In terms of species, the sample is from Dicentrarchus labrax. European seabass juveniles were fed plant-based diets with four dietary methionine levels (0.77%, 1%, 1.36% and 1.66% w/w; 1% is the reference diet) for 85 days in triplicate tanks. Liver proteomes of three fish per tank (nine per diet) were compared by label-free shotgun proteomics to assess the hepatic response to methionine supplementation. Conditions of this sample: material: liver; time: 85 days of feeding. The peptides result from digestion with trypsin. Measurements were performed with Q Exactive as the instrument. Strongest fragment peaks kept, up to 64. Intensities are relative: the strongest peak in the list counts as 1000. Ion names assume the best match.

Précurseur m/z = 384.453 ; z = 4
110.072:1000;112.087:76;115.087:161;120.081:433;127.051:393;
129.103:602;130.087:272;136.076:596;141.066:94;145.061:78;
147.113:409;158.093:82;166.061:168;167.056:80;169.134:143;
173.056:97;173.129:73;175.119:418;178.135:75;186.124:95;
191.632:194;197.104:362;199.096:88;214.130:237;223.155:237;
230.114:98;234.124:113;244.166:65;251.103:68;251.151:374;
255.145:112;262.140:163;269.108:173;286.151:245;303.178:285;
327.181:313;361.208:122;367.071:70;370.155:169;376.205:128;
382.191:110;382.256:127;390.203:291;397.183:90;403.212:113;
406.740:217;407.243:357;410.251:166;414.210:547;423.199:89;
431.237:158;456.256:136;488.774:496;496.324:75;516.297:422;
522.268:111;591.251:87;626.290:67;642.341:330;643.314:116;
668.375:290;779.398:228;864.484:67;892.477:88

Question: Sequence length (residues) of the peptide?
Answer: 13 amino acid residues.

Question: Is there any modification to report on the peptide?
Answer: No modifications to list.

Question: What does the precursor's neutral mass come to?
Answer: 1533.783 Da, obtained as 4 × (m/z − 1.00728).

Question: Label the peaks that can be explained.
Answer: y1 +R 175.119, y2 +Q 303.178, y3 +Q 431.237, y5 +PD 643.314, b2 +GR 214.130, b4 +PV 410.251, b6 +TM 642.341, b7 +H 779.398, b7²⁺ 390.203, b8 +I 892.477, y1-NH3 158.093, y2-NH3 286.151, y3-NH3 414.210, y5-NH3 626.290, b2-NH3 197.104, a4 382.256, a8 864.484, int(TMH) 370.155, int(MHI) 382.191, Imm-H 110.072, Imm-R-NH3 112.087

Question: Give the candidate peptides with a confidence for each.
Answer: GRPVTMHIPDQQR (almost certain)

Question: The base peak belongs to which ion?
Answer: That's Imm-H at m/z 110.072, in other words the immonium ion of histidine.

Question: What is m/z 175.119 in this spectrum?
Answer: The ion y1 accounts for m/z 175.119: the last residue (R), charge 1+.